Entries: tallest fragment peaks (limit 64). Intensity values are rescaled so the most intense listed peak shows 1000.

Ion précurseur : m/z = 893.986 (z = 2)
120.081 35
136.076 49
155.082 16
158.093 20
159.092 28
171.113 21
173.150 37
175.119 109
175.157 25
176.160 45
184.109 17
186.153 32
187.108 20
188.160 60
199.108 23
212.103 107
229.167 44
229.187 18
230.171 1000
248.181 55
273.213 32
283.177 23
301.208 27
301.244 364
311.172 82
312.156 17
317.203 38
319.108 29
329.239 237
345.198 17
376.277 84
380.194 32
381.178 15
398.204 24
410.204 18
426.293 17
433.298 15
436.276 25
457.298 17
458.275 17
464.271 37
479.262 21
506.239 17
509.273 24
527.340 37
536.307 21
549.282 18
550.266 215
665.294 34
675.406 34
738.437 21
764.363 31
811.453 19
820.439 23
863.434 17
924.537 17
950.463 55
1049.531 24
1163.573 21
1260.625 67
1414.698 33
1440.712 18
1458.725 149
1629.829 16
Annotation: no ion series assigned
Call: unknown
Measured neutral mass: 1785.957 Da

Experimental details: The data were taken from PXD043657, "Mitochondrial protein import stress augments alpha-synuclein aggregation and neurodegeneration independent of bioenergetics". Source organism: Mus musculus. Sample details: material: spinal cord, Triton X-100 insoluble fraction; extract: 0.5% Triton X-100 insoluble fraction. Protease for the digest: trypsin. Mass spectrometer used: Orbitrap Fusion Lumos.